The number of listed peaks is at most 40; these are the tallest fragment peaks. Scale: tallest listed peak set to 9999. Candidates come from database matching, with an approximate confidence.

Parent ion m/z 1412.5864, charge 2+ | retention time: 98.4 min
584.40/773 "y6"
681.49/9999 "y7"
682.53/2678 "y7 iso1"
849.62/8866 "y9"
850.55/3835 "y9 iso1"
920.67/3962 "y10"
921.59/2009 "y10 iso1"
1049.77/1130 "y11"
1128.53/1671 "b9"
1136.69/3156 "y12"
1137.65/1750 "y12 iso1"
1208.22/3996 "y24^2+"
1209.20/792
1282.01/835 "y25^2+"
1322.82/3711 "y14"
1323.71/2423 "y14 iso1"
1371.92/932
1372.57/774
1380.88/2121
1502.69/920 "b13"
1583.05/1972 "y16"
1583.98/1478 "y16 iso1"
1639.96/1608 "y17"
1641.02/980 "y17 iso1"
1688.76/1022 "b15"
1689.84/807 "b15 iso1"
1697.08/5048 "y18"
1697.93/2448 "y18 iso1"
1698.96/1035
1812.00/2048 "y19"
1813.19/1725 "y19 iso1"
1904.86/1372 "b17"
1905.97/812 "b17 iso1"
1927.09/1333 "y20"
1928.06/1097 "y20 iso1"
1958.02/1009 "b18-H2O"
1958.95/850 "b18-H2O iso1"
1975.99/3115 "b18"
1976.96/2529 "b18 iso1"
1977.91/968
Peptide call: FDM(+15.99)PDFEDDGGPYGESEAPAPPGPGTR
Assignment confidence: almost certain, 99%
Molecular formula: C122H170N30O46S
Error: -0.8 ppm
Explained intensity: 93%
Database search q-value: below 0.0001

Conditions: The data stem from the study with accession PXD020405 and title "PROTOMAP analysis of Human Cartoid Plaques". The biological material was derived from Homo sapiens. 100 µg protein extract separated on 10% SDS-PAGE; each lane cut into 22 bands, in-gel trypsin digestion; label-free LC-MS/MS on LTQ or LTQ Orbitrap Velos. Conditions of this sample: material: carotid atherosclerotic plaque tissue; clinical group: carotid atherosclerosis; method: SDS-PAGE in-gel tryptic digest, label-free LC-MS/MS; fraction: gel band 2. Enzyme used for proteolysis: trypsin. Which fragmentation method? CID. Fragments were measured at unit resolution, so match them within 0.5 m/z.